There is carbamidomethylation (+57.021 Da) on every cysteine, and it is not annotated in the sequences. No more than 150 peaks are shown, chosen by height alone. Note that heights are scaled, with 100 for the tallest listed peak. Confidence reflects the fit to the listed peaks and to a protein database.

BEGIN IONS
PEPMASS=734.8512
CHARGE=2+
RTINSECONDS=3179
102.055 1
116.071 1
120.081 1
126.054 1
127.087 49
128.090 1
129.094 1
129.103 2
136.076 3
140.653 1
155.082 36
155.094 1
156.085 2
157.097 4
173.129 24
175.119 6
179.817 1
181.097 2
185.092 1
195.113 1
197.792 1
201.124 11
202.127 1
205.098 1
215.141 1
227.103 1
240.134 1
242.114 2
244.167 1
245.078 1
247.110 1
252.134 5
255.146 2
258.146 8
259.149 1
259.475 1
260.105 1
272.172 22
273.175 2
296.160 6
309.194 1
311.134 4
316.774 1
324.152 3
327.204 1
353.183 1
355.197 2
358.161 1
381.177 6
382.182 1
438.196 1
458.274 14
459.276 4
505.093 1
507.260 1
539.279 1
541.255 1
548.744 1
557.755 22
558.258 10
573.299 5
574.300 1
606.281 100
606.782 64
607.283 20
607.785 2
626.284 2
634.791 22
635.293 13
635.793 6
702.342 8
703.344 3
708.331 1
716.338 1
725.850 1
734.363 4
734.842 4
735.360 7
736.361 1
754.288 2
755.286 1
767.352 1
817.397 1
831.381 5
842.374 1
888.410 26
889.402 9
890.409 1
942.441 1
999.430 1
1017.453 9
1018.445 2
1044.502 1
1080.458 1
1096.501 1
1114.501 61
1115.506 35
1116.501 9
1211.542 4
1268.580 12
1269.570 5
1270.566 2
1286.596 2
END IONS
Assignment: SLGPPQ(+0.98)GEEDSVPR
Match confidence: 99%
Calculated mass: 1467.6842 Da | Bonds covered: 11 of 13 | From protein: DNA-dependent protein kinase catalytic subunit (PRKDC, P78527) | Protein's organism: Homo sapiens | Observed mass: 1467.688 Da
Annotated peaks:
102.055: imm E
127.087: internal-GP-CO
128.090: internal-GP-CO iso1
155.082: internal-GP
156.085: internal-GP iso1
173.129: a2
175.119: y1
195.113: internal-PP
201.124: b2
202.127: b2 iso1
227.103: internal-PQ(+0.98)
240.134: b3-H2O
245.078: internal-ED
252.134: internal-GPP
255.146: y2-NH3
258.146: b3
259.149: b3 iso1
272.172: y2
273.175: y2 iso1
327.204: a4
355.197: b4
381.177: internal-GPPQ(+0.98)
382.182: internal-GPPQ(+0.98) iso1
458.274: y4
459.276: y4 iso1
548.744: y10-H2O^2+
557.755: y10^2+
558.258: y10^2+ iso1
573.299: y5
574.300: y5 iso1
606.281: y11^2+
606.782: y11^2+ iso1
607.283: y11^2+ iso2
607.785: y11^2+ iso3
626.284: y12-NH3^2+
634.791: y12^2+
635.293: y12^2+ iso1
635.793: y12^2+ iso2
702.342: y6
703.344: y6 iso1
725.850: parent-H2O^2+
767.352: b8
831.381: y7
888.410: y8
999.430: y9-H2O
1017.453: y9
1080.458: b11-H2O
1096.501: y10-H2O
1114.501: y10
1115.506: y10 iso1
1116.501: y10 iso2
1211.542: y11
1268.580: y12

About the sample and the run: The sample material stems from Homo sapiens. Sample conditions: material: erythroid cells differentiated from umbilical cord blood; fraction: SCX fraction 2; method: label-free, Q Exactive. Proteolysis: trypsin. The method of fragmentation was HCD.